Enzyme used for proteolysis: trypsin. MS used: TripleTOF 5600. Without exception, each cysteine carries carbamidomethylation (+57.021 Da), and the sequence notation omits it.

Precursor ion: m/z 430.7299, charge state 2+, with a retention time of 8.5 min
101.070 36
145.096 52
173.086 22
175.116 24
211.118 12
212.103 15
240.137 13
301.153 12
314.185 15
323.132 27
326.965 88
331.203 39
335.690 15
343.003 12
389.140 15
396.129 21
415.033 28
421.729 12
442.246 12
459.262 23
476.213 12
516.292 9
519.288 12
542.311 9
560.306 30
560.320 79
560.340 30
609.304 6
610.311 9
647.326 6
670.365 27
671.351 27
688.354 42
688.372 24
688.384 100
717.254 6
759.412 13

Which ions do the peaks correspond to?
175.116 -> y1 | 331.203 -> y3 | 459.262 -> y4 | 560.320 -> y5 | 688.372 -> y6 | 759.412 -> y7 | 301.153 -> b3 | 314.185 -> y3-NH3 | 442.246 -> y4-NH3 | 542.311 -> y5-H2O | 670.365 -> y6-H2O | 671.351 -> y6-NH3 | 335.690 -> y6-H2O++ | 145.096 -> a2 | 421.729 -> prec-H2O++ | 101.070 -> immonium Q

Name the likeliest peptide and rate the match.
* TAQTQGVR (fairly high)

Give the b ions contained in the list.
b3.